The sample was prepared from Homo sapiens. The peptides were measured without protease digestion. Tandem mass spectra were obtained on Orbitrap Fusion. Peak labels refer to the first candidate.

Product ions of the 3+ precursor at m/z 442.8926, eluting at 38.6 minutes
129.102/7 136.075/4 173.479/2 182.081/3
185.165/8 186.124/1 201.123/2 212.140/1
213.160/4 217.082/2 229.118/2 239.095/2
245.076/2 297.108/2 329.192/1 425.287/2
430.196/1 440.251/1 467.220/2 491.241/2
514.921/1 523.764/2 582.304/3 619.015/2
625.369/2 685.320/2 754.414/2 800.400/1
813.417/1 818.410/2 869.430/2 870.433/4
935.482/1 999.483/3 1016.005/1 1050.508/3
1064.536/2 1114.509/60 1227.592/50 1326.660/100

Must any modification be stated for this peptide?
Yep: oxidation on M7.

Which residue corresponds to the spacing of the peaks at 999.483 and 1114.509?
The observed gap, 115.026, agrees with the residue mass of aspartate (D), 115.027.

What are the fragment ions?
y1+ +Y at 182.081, y2+ +D at 297.108, y5+ +M[+15.9949]KL at 685.320, y6+ +K at 813.417, y7+ +G at 870.433, y8+ +E at 999.483, y9+ +D at 1114.509, y10+ +L at 1227.592, b2+ +VL at 213.160, y8-CH4SO+ at 935.482, y8-H2O++ at 491.241, y9-CH4SO+ at 1050.508, a2+ at 185.165, prec+ at 1326.660, int. GK at 186.124, int. LD-CO at 201.123, int. DE-CO at 217.082, int. LD at 229.118, int. DE at 245.076, int. DEGK at 430.196, imm(Y) at 136.075

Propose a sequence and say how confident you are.
VLDEGKM[+15.9949]KLDY (prob. 0.99)

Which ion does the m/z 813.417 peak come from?
For m/z 813.417, the assignment is y6+: the last 6 residues (KMKLDY), charge 1+.

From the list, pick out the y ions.
y1, y2, y5, y6, y7, y8, y9 and y10.